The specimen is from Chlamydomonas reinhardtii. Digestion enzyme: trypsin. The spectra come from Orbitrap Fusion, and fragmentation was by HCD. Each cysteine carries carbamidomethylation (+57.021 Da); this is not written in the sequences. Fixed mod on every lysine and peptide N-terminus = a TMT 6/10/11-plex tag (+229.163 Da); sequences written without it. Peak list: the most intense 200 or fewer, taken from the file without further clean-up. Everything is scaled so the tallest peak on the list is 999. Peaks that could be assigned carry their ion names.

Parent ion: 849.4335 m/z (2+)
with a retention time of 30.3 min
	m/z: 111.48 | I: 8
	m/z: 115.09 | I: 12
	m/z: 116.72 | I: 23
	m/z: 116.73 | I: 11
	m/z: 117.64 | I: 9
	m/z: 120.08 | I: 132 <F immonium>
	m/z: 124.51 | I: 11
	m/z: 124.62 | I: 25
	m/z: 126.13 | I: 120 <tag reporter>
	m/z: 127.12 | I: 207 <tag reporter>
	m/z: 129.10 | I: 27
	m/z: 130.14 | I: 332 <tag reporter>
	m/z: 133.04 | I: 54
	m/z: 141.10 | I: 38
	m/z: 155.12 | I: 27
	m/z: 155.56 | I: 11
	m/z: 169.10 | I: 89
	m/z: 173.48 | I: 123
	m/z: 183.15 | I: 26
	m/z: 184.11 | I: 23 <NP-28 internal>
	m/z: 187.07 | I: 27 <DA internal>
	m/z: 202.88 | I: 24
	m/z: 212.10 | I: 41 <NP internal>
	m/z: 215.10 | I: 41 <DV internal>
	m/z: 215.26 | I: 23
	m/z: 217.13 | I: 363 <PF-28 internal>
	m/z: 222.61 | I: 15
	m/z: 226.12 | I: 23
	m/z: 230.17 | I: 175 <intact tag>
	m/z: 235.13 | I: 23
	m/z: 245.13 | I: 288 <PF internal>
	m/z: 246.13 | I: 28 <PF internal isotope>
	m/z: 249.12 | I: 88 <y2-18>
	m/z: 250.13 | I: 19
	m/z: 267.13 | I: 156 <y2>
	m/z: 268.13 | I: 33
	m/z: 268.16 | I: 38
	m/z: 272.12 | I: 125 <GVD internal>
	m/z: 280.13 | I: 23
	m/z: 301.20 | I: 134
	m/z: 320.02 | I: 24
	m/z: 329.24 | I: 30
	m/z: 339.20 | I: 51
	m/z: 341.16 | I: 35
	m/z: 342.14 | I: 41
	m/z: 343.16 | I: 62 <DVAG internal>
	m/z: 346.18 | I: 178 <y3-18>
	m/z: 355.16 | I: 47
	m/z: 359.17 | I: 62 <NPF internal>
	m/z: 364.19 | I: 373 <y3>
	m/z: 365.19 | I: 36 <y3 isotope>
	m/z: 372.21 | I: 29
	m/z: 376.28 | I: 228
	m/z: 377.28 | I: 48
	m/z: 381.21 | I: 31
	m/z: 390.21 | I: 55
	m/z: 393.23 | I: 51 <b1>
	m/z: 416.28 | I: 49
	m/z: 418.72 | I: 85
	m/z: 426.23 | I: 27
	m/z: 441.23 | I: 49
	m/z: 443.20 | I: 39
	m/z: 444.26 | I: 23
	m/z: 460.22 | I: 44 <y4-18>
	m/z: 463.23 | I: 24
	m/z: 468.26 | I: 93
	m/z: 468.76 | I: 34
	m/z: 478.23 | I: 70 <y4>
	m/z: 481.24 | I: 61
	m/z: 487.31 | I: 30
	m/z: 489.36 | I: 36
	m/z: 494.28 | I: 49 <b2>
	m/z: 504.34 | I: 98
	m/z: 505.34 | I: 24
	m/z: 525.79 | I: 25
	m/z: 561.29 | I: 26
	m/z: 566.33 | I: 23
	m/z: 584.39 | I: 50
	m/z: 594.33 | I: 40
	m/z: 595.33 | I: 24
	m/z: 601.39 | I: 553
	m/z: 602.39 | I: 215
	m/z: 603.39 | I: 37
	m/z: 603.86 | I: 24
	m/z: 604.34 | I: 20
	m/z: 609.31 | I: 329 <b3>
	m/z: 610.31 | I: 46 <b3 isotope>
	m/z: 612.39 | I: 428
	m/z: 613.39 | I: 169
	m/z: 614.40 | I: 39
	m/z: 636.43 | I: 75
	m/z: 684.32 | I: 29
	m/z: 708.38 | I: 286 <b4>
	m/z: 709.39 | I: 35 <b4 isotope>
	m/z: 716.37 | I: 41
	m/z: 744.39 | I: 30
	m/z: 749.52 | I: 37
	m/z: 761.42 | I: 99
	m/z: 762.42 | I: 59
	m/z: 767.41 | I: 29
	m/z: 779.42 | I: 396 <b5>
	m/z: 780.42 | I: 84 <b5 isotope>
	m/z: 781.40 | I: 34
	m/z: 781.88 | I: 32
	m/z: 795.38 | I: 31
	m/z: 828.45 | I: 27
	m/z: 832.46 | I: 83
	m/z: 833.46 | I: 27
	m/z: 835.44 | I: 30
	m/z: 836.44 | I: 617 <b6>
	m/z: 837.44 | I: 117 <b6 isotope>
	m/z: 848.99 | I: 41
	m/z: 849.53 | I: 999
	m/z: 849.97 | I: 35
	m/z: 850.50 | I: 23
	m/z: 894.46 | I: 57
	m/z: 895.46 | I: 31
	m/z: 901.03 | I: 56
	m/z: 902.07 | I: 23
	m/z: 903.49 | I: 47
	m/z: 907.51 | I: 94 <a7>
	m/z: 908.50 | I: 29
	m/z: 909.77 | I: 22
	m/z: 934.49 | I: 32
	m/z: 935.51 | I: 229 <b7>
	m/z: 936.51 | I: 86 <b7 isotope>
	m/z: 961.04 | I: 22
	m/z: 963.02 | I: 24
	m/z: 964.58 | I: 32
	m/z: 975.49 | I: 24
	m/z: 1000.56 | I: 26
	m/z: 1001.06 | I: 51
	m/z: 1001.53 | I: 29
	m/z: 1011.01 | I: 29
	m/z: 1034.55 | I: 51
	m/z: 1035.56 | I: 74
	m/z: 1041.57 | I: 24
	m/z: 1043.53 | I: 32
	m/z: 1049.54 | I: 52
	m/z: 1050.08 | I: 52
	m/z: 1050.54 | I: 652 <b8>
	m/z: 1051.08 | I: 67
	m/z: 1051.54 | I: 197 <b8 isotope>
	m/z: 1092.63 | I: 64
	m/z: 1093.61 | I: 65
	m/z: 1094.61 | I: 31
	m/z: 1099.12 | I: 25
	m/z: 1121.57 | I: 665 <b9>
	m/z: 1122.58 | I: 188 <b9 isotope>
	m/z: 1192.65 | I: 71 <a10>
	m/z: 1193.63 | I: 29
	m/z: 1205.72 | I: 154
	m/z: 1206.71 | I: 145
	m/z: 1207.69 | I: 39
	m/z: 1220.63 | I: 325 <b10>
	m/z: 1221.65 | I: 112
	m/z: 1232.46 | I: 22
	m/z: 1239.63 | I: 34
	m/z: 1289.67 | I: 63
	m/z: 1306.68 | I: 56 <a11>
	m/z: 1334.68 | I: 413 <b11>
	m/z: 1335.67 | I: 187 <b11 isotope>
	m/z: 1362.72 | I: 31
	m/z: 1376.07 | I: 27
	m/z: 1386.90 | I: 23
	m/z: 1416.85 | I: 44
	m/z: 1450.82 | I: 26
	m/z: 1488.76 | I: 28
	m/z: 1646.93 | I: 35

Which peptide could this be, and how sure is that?
YTDVAGVDAVNPFT [99%]

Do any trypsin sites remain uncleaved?
Zero missed sites.